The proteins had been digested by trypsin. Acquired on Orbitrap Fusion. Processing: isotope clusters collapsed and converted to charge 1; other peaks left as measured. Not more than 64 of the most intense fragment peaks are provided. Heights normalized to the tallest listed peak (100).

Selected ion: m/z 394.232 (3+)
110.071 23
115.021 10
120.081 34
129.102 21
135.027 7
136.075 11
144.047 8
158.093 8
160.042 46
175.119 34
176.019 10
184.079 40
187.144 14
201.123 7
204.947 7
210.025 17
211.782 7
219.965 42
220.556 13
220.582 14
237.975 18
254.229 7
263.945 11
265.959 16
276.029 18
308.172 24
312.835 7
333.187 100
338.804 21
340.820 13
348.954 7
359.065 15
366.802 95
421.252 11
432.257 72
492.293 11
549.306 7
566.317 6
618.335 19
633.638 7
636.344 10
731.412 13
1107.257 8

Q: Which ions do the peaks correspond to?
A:
immonium H: 110.071
y1-NH3: 158.093
y1: 175.119
b3: 308.172
y3: 333.187
b4: 421.252
y4: 432.257
b5: 492.293
b6: 549.306
b7-H2O: 618.335
b7: 636.344
b8-H2O: 731.412

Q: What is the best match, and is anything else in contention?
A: GLHIAGSIVGTR [confident]